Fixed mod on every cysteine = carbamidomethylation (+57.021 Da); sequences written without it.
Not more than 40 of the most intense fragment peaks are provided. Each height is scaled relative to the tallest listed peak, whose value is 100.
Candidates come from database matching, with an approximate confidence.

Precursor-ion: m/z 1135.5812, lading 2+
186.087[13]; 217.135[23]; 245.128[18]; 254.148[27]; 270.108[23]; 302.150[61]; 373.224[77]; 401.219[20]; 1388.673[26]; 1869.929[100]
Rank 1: FPGVPGDLVNYFVYVAEEVR
Reliability: uncertain
Ion assignments:
ion	m/z
y11	1388.673
y16	1869.929
b2	245.128
b3	302.150
b4	401.219
a2	217.135
a4	373.224
internal-PGV	254.148
internal-PGD	270.108

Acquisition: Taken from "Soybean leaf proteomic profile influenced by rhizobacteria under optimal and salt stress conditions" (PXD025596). The sample was sourced from Glycine max. Sample conditions: material: leaf; setting: growth chamber, vermiculite; time: 28 days after planting. The protease here was trypsin. Note that the instrument was Q Exactive HF.